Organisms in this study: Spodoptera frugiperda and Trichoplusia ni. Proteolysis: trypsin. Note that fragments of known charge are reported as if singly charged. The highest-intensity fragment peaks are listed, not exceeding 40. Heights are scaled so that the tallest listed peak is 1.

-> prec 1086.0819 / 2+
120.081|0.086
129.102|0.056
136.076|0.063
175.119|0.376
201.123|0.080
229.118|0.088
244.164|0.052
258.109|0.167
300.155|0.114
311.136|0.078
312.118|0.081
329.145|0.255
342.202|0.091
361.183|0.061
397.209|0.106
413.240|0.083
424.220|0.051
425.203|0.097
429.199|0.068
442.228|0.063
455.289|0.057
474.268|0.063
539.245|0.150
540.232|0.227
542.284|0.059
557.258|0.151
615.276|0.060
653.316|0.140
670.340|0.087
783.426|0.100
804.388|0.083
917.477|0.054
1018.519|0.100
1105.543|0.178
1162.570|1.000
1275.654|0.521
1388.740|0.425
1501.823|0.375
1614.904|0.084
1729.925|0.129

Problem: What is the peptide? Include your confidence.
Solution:
* QEAIDILLLGSTLNSELADR 0.99

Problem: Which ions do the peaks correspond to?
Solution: y11 at 1162.570 | y12 at 1275.654 | y13 at 1388.740 | y1 at 175.119 | y14 at 1501.823 | b3 at 329.145 | b5-NH3 at 540.232 | y10 at 1105.543 | b2 at 258.109 | b5 at 557.258 | b5-H2O at 539.245 | b6-NH3 at 653.316 | y16 at 1729.925 | int AID at 300.155 | y9 at 1018.519 | b7 at 783.426 | b4-NH3 at 425.203 | int IDI at 342.202 | int ID at 229.118 | b6 at 670.340 | y15 at 1614.904 | int AIDI at 413.240 | y7 at 804.388 | b3-NH3 at 312.118 | int ID-CO at 201.123 | b3-H2O at 311.136 | int EAID at 429.199 | y4 at 474.268 | b4 at 442.228 | y3 at 361.183 | int IDIL at 455.289 | y8 at 917.477 | b4-H2O at 424.220

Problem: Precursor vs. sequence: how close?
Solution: We calculate m/z 1086.0813, so the error is +0.5 ppm.